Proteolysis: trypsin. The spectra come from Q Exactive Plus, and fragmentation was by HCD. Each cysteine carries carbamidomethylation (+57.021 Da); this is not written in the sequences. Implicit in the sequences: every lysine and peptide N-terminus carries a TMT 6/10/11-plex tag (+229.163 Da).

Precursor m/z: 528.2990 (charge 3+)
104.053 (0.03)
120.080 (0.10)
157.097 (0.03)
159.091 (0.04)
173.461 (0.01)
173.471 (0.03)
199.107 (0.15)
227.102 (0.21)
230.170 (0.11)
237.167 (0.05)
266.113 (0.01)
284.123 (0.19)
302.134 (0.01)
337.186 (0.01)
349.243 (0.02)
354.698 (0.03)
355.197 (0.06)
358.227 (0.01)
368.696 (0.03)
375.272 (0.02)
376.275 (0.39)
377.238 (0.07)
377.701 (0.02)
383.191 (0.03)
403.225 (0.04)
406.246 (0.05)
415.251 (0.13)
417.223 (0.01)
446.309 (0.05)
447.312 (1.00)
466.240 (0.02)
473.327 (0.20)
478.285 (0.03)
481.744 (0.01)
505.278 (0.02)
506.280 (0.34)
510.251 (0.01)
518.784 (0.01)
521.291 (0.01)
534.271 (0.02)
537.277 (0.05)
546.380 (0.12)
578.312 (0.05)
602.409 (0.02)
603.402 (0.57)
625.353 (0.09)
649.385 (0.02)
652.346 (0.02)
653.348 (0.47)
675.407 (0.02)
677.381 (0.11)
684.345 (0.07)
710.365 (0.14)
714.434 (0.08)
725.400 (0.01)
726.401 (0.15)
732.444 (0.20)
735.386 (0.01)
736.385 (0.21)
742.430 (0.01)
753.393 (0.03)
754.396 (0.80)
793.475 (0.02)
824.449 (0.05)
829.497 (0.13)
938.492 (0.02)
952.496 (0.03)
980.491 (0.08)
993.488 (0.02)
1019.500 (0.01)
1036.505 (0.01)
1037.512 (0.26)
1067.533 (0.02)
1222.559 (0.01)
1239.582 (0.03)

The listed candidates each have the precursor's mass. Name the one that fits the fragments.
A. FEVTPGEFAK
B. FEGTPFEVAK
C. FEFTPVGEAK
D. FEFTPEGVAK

FEFTPEGVAK, labeled D.

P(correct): 99%
Ion assignments: y2 447.31, b4 754.40, y4 603.40, b3 653.35, y1 376.28, b2 506.28, b7 1037.51, internal-PE 227.10, b4-H2O 736.39, y5 732.44, internal-PEG 284.12, a4 726.40, internal-TP 199.11, y6 829.50, y6 2+ 415.25, y3 546.38, cleaved tag 230.17, F immonium 120.08, a3 625.35, b6 980.49, y5-H2O 714.43, b1 377.24, y6-H2O 2+ 406.25, internal-PEGV 383.19, a2 478.29, internal-GV 157.10, a6 952.50, a1 349.24, b7-H2O 1019.50, internal-PEG-H2O 266.11